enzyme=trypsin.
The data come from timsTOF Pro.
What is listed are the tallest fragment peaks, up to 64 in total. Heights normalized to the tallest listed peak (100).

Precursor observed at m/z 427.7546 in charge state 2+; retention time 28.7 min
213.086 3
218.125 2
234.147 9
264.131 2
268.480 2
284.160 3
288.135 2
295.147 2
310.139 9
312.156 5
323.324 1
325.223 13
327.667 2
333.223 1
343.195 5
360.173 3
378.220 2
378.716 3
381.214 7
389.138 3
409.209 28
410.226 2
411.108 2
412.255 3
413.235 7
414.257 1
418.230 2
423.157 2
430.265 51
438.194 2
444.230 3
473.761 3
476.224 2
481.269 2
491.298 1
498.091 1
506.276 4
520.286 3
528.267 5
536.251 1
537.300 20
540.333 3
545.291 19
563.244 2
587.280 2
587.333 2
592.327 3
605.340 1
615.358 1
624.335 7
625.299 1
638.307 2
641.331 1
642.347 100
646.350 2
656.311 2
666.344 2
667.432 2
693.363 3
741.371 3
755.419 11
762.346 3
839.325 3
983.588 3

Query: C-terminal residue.
Serine, S.

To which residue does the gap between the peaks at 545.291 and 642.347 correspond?
The difference is 97.056, which corresponds to proline (P), residue mass 97.053.

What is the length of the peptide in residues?
8 residues.

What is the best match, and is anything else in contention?
VLPDPVKS
Certainty: very high, 99%

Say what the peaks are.
y6 at 642.347, y4 at 430.265, internal-PDPV at 409.209, internal-PDPVK at 537.300, y5 at 545.291, internal-PVK at 325.223, y7 at 755.419, internal-PDP at 310.139, y2 at 234.147, y6-H2O at 624.335, y4-NH3 at 413.235, y5-NH3 at 528.267, internal-DPV at 312.156, y4-H2O at 412.255, internal-PD at 213.086, y7^2 at 378.220

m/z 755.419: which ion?
Ion: y7. m/z: 755.419. Corresponds to the last 7 residues (LPDPVKS), charge 1+.

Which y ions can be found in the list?
y2, y4, y5, y6 and y7.